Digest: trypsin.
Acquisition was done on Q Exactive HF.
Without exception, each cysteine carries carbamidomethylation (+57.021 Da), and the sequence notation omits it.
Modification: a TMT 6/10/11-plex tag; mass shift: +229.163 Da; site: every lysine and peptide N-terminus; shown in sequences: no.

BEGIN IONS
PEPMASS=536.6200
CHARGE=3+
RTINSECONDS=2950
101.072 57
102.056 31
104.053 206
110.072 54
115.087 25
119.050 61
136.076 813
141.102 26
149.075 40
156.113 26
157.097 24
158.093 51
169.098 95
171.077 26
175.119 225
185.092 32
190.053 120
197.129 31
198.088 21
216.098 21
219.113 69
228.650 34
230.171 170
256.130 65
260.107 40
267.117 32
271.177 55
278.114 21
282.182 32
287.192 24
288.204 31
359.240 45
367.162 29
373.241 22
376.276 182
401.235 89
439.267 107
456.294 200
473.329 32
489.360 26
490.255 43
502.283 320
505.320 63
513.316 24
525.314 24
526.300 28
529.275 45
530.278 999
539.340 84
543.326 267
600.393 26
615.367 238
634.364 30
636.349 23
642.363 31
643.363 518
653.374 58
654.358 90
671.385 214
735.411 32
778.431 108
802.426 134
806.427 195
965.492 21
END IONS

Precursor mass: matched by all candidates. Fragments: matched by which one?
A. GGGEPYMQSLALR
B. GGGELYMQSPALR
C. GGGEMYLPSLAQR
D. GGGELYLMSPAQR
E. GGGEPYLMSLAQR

B, i.e. GGGELYMQSPALR. b and y ions matched to peaks: 6 for A, 14 for B, 5 for C, 8 for D and 4 for E.

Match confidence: very high, 99%
Identified fragments: Q immonium (101.072) | E immonium (102.056) | M immonium (104.053) | Y immonium (136.076) | int. PA-28 (141.102) | int. SP-28 (157.097) | y1-17 (158.093) | int. PA (169.098) | y1 (175.119) | int. SP (185.092) | int. QS-18 (198.088) | int. QS (216.098) | y4^2 (228.650) | intact tag (230.171) | int. SPA (256.130) | int. MQ (260.107) | y2-17 (271.177) | int. PAL (282.182) | b1 (287.192) | y2 (288.204) | y3 (359.240) | a3 (373.241) | b3 (401.235) | y4-17 (439.267) | y4 (456.294) | a4 (502.283) | y5-18 (525.314) | y5-17 (526.300) | b4 (530.278) | y5 (543.326) | a5 (615.367) | b5 (643.363) | y6-18 (653.374) | y6-17 (654.358) | y6 (671.385) | a6 (778.431) | y7 (802.426) | b6 (806.427) | y8 (965.492)